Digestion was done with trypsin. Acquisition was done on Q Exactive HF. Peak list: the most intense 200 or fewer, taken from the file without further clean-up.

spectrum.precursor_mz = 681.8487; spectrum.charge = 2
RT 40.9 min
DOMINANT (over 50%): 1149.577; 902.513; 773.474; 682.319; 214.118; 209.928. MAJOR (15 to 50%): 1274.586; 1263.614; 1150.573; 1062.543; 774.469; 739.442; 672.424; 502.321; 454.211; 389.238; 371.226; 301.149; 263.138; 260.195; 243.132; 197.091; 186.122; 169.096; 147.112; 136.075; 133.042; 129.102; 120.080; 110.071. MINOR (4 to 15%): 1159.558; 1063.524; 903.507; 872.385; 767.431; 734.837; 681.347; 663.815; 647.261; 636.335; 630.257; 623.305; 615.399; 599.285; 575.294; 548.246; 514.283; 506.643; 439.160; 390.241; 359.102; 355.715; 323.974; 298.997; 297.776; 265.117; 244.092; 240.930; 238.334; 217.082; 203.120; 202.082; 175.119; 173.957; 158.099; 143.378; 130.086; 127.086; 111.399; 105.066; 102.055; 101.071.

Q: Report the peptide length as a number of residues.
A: Its length is 12 residues.

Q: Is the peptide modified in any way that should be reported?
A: Yes. Reportable: carbamidomethylation on C4.

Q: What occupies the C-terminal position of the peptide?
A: The residue is lysine (K).

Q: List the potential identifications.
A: VNSC[+57.0215]ETGLIELK
How sure: very strong
Also possible: nothing close

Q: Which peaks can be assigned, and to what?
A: 102.06 = imm(E), 129.10 = y1-18, 130.09 = y1-17, 133.04 = imm(C(cam)), 147.11 = y1, 186.12 = a2, 197.09 = b2-17, 202.08 = NS internal, 214.12 = b2, 243.13 = IE internal, 260.20 = y2, 301.15 = b3, 371.23 = y3-18, 389.24 = y3, 502.32 = y4, 575.29 = y10^2, 615.40 = y5, 623.31 = y11-18^2, 672.42 = y6, 773.47 = y7, 902.51 = y8, 1062.54 = y9, 1149.58 = y10, 1150.57 = y10 M+1, 1263.61 = y11

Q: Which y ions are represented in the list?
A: y1, y2, y3, y4, y5, y6, y7, y8, y9, y10 and y11.

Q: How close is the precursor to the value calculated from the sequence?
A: Computed m/z 681.8503, giving -2.4 ppm error.